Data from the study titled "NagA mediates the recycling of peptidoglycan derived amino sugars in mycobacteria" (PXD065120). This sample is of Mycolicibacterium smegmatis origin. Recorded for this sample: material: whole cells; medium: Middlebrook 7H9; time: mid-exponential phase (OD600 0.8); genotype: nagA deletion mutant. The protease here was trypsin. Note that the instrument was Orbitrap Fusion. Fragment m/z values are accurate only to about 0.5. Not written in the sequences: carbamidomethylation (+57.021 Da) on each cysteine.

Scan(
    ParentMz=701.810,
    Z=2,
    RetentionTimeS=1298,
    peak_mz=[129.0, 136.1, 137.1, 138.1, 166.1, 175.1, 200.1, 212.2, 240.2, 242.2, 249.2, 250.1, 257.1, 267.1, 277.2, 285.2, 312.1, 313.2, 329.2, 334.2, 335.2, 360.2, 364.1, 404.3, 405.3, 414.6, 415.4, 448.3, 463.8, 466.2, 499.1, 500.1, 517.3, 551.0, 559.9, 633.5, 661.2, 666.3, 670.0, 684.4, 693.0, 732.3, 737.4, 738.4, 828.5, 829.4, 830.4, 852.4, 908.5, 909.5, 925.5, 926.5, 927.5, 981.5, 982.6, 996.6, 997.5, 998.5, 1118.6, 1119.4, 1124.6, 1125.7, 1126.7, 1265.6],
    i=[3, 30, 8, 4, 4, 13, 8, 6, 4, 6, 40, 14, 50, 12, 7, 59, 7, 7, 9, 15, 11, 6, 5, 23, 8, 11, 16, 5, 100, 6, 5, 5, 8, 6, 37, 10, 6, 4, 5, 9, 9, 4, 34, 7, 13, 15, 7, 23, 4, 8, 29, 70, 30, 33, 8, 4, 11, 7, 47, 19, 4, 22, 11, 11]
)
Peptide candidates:
- HFHEDGYTSPGR, 99%
Share of listed intensity explained: 46%; Bonds covered: 8 of 11; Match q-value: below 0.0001; Source protein: Aspartyl/glutamyl-tRNA(Asn/Gln) amidotransferase subunit B (gatB, A0QUX1); Protein's organism: Mycolicibacterium smegmatis; Measured neutral mass: 1401.605 Da; Order not fixed by the main ion series: G6-Y7, T8-S9, P10-G11
Assignments:
mz,ion
175.1,y1 +R
329.2,y3 +PG
517.3,y5 +TS
737.4,y7 +GY
852.4,y8 +D
981.5,y9 +E
1118.6,y10 +H
559.9,y10(2+)
1265.6,y11 +F
633.5,y11(2+)
285.2,b2 +HF
666.3,b5 +HED
312.1,y3-NH3
360.2,y7-H2O(2+)
267.1,b2-H2O
404.3,b3-H2O
257.1,a2
693.0,parent-H2O(2+)
136.1,imm(Y)
405.3,b3-H2O 13C
738.4,y7 13C
982.6,y9 13C
1119.4,y10 13C